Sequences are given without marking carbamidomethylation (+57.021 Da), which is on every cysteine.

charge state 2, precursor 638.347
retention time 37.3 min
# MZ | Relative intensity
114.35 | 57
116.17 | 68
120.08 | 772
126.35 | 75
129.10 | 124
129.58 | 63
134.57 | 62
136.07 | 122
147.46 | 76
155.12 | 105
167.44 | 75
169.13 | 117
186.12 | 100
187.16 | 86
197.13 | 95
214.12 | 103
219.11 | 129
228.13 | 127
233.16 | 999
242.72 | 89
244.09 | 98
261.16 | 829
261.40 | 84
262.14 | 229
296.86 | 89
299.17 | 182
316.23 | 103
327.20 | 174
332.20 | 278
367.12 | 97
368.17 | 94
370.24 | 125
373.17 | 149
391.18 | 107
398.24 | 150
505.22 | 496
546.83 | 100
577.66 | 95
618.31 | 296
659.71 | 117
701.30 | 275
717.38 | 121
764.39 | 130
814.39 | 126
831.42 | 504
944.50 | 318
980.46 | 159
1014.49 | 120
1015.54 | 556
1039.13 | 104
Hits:
  LFALNVINEDK - very strong, 99%
PTMs: none; Formula: C58H94N14O18; Share of listed intensity explained: 71%; Cleavages seen: 8 of 10; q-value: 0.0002; Protein's organism: Flavobacterium johnsoniae
Explained peaks: a2+ (233.16), b2+ (261.16), imm F (120.08), y9+ (1015.54), y7+ (831.42), y4+ (505.22), y8+ (944.50), y5+ (618.31), b3+ (332.20), y2+ (262.14), internal ALN (299.17), internal LNV (327.20), internal ALNV (398.24), y3-H2O+ (373.17), internal FA (219.11), internal LN (228.13), y7-NH3+ (814.39), y1-H2O+ (129.10), y6+ (717.38), y3+ (391.18), internal NV (214.12), internal NV-CO (186.12), internal NE (244.09)

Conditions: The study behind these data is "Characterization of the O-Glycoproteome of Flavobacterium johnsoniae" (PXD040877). organism=Flavobacterium johnsoniae UW101. Sample conditions: strain: UW101; material: soluble fraction; extract: SDS-PAGE gel bands, trypsin digest. The peptides result from digestion with trypsin. Spectrometer: Orbitrap Fusion Lumos.